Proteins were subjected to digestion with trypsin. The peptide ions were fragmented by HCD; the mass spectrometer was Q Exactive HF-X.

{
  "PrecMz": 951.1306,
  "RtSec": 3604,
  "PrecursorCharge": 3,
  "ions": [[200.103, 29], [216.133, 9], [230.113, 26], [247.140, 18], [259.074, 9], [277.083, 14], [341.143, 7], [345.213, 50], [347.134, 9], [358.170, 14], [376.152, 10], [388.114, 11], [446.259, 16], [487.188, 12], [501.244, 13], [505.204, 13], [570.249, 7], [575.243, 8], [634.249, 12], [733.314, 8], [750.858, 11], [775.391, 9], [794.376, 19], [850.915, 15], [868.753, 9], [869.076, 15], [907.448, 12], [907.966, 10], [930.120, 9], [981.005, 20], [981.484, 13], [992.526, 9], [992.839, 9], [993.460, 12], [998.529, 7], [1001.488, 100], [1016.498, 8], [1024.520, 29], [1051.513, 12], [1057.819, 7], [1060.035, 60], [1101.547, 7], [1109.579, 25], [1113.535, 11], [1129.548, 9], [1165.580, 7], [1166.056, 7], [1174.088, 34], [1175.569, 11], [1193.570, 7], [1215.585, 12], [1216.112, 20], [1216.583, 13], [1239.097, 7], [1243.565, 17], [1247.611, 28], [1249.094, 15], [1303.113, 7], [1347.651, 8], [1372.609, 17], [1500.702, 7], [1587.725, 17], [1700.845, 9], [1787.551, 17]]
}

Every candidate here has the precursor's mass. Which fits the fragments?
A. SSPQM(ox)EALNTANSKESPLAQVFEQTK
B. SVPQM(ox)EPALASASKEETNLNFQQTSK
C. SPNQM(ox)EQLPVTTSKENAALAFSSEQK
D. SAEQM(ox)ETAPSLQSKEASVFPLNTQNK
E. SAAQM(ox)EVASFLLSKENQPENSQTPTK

Which one? E, SAAQM(ox)EVASFLLSKENQPENSQTPTK. Matching the b and y ions to the spectrum gives 1 for A, 0 for B, 1 for C, 0 for D and 23 for E.

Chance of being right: 99%
Ions assigned: 345.213 (y3), 446.259 (y4), 775.391 (y7), 1001.488 (y9), 501.244 (y9²⁺), 1129.548 (y10), 1372.609 (y12), 1500.702 (y13), 750.858 (y13²⁺), 794.376 (y14²⁺), 1700.845 (y15), 850.915 (y15²⁺), 981.005 (y17²⁺), 1024.520 (y18²⁺), 1060.035 (y19²⁺), 1109.579 (y20²⁺), 1174.088 (y21²⁺), 1247.611 (y22²⁺), 230.113 (b3), 358.170 (b4), 505.204 (b5), 634.249 (b6), 733.314 (b7), 1051.513 (y19-NH3²⁺), 1165.580 (y21-NH3²⁺), 1239.097 (y22-NH3²⁺), 1303.113 (y23-NH3²⁺), 341.143 (b4-NH3), 487.188 (b5-H2O), 570.249 (b6-CH4SO), 200.103 (internal AQ), 216.133 (internal SK), 259.074 (internal M(ox)E-H2O), 277.083 (internal M(ox)E), 347.134 (internal AQM(ox)), 376.152 (internal M(ox)EV)